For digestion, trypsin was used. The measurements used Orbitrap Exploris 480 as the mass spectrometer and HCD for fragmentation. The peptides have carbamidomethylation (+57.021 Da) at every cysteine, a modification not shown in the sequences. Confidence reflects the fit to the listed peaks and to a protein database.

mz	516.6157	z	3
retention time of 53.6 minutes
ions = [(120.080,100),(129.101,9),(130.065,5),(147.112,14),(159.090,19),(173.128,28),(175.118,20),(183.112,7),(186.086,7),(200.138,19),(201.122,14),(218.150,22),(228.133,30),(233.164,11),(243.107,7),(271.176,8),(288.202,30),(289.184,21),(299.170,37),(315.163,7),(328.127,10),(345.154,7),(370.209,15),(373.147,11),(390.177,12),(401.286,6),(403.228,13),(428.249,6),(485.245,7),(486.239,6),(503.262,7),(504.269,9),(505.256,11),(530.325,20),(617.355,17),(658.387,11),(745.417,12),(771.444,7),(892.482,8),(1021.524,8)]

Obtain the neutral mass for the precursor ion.
With 1.00728 as the proton mass, (m/z − 1.00728) × 3 = 1546.825 Da.

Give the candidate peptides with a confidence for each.
SLNLVEFSQEIIR
Est. probability: 0.99

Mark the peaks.
120.08: immonium F
173.13: a2
175.12: y1
183.11: b2-H2O
200.14: int LN-CO
201.12: b2
228.13: int LN
271.18: y2-NH3
288.20: y2
315.16: b3
401.29: y3
428.25: b4
530.33: y4
658.39: y5
745.42: y6
892.48: y7
1021.52: y8

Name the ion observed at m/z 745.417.
What appears at m/z 745.417 is y6, namely the last 6 residues (SQEIIR), charge 1+.